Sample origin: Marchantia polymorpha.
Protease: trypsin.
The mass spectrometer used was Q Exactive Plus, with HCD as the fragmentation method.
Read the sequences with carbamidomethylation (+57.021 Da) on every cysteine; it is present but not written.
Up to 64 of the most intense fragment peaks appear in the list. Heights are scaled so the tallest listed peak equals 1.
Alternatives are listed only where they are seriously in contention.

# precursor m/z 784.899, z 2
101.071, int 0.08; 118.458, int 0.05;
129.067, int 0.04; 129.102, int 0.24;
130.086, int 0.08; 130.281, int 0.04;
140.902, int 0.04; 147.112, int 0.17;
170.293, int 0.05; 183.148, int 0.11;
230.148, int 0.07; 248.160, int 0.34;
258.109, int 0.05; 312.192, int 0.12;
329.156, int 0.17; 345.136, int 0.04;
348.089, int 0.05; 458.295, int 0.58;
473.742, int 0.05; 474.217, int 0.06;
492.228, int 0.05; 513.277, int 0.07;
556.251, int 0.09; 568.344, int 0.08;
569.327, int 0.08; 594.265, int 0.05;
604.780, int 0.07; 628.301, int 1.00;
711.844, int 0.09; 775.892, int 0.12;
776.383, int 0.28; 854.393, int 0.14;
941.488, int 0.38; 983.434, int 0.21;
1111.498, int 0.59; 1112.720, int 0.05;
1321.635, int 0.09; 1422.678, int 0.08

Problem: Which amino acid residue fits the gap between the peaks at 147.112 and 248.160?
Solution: For a gap of 101.048, the match is threonine (T), with residue mass 101.048.

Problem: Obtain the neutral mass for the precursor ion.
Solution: The expression (m/z − 1.00728) × 2 evaluates to 1567.783 Da.

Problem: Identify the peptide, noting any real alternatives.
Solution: RGDAIDPEEQPLTK
How sure: 0.99
Other candidates: none

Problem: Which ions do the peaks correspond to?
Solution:
Q immonium: 101.071
y1-H2O: 129.102
y1-NH3: 130.086
y1: 147.112
y2-H2O: 230.148
y2: 248.160
int. EQ: 258.109
int. PLT: 312.192
b3: 329.156
y4: 458.295
b9++: 492.228
b5: 513.277
b10++: 556.251
y5-H2O: 568.344
y5-NH3: 569.327
b11++: 604.780
b6: 628.301
b13++: 711.844
parent-H2O++: 775.892
parent-NH3++: 776.383
b8: 854.393
y8: 941.488
b9: 983.434
b10: 1111.498
b12: 1321.635
b13: 1422.678

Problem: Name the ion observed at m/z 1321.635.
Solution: The identity of the m/z 1321.635 peak is b12: the first 12 residues (RGDAIDPEEQPL), charge 1+.